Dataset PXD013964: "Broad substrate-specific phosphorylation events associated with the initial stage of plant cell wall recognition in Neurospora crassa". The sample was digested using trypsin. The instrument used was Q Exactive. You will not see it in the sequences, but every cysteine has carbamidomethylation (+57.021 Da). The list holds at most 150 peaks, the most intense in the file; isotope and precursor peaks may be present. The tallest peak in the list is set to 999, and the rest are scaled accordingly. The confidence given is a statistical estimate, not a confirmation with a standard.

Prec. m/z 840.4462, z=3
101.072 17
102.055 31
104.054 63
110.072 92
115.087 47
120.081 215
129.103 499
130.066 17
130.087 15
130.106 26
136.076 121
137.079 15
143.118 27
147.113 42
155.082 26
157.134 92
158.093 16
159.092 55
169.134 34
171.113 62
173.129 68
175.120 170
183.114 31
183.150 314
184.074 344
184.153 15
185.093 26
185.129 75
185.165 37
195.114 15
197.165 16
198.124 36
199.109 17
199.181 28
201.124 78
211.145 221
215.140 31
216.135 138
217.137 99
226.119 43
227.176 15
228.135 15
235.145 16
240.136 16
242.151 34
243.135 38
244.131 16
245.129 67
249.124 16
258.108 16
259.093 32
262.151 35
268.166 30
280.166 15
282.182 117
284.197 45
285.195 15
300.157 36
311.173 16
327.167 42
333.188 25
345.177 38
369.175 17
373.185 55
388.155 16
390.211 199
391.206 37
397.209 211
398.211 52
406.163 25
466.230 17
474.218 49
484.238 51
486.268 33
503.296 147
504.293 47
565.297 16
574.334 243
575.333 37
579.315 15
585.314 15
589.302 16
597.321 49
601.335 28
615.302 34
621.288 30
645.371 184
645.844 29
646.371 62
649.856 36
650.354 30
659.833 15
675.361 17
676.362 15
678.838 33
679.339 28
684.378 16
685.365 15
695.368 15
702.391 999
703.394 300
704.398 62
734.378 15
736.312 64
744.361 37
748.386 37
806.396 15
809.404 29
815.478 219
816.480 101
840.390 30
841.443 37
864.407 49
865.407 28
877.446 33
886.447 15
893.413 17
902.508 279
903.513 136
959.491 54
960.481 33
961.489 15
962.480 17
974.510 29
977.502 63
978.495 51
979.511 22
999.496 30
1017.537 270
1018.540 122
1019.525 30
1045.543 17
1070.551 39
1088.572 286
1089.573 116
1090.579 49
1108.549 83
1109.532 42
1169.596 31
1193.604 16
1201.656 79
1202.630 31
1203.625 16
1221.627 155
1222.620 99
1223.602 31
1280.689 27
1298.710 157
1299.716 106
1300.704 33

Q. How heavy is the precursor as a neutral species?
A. With 1.00728 as the proton mass, (m/z − 1.00728) × 3 = 2518.317 Da.

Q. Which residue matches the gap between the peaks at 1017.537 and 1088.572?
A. Here the gap is 71.035, a match for alanine (A) with its residue mass of 71.037.

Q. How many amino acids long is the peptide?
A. 24 residues.

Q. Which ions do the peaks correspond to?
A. y(1) 175.120, y(2) 262.151, y(3) 333.188, y(4) 390.211, y(5) 503.296, y(6) 574.334, y(7) 645.371, y(8) 702.391, y(9) 815.478, y(10) 902.508, y(11) 1017.537, y(12) 1088.572, y(13) 1201.656, y(13)^2 601.335, y(14) 1298.710, y(14)^2 649.856, b(2) 216.135, b(3) 345.177, b(4) 474.218, b(5) 621.288, b(6) 736.312, b(7) 864.407, b(8) 977.502, b(9) 1108.549, b(10) 1221.627, b(11)^2 659.833, b(14)^2 809.404, y(1)-NH3 158.093, y(2)-NH3 245.129, y(4)-NH3 373.185, y(5)-NH3 486.268, y(8)-H2O 684.378, y(8)-NH3 685.365, y(12)-H2O 1070.551, y(14)-H2O 1280.689, b(2)-H2O 198.124, b(2)-NH3 199.109, b(3)-H2O 327.167, b(8)-H2O 959.491, b(8)-NH3 960.481, internal-LG-CO 143.118, internal-LA-CO 157.134, internal-LG 171.113, internal-SL-CO 173.129, internal-SL-H2O 183.114, internal-LP-CO 183.150, internal-LA 185.129, internal-SL 201.124, internal-LP 211.145, internal-LGA 242.151, internal-DK 244.131, internal-EE 259.093, internal-PLA 282.182, internal-LAD 300.157, internal-PLAD 397.209, internal-EEF 406.163, internal-PLADS 484.238, immonium E 102.055, immonium M 104.054, immonium F 120.081, internal-LP-CO isotope 184.153, internal-PLAD isotope 398.211, y(6) isotope 575.333, y(7) isotope 646.371, y(14)^2 isotope 650.354, y(8) isotope 703.394, y(8) 2nd isotope 704.398, y(9) isotope 816.480, b(7) isotope 865.407, y(10) isotope 903.513, b(8)-NH3 isotope 961.489, y(11) isotope 1018.540, y(12) isotope 1089.573, y(12) 2nd isotope 1090.579, b(10) isotope 1222.620, y(14) isotope 1299.716

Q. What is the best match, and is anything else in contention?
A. {"SKEEFDKIMLPLADSLGAAIGASR": "99%"}